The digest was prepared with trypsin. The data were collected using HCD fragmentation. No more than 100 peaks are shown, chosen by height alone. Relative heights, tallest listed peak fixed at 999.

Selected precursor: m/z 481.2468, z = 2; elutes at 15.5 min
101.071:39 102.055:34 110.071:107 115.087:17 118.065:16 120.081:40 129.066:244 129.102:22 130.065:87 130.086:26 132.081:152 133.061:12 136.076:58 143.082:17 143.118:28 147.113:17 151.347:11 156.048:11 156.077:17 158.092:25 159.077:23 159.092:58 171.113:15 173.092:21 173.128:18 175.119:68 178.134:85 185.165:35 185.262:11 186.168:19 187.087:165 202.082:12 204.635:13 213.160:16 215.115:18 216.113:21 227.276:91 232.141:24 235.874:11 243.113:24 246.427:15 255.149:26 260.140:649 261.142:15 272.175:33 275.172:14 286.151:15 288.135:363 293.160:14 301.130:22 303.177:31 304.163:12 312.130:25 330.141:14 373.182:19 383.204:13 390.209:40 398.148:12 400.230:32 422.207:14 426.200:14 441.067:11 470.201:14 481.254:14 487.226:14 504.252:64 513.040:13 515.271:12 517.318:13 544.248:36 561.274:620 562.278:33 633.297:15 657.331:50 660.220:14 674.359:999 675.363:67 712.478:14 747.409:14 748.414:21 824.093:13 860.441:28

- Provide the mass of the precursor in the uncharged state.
  960.479 Da, found by subtracting 1.00728 from the m/z and multiplying the difference by 2.

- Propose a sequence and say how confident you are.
  TWLGNSAGR
Probability: 99%

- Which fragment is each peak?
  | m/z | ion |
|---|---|
| 674.359 | y7 |
| 260.140 | a2 |
| 561.274 | y6 |
| 288.135 | b2 |
| 129.066 | AG internal |
| 175.119 | y1 |
| 675.363 | y7 M+1 |
| 504.252 | y5 |
| 159.092 | imm W |
| 657.331 | y7-NH3 |
| 390.209 | y4 |
| 101.071 | AG-CO internal |
| 544.248 | y6-NH3 |
| 562.278 | y6 M+1 |
| 303.177 | y3 |
| 143.118 | LG-CO internal |
| 860.441 | y8 |
| 158.092 | y1-NH3 |
| 232.141 | y2 |
| 159.077 | SA internal |
| 373.182 | y4-NH3 |
| 215.115 | y2-NH3 |
| 286.151 | y3-NH3 |
| 171.113 | LG internal |
| 261.142 | a2 M+1 |
| 422.207 | y8-NH3++ |
| 487.226 | y5-NH3 |
| 330.141 | GNSA internal |
| 383.204 | b3-H2O |
| 202.082 | NS internal |

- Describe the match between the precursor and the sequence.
  The m/z calculates to 481.2461, so the error is +1.4 ppm.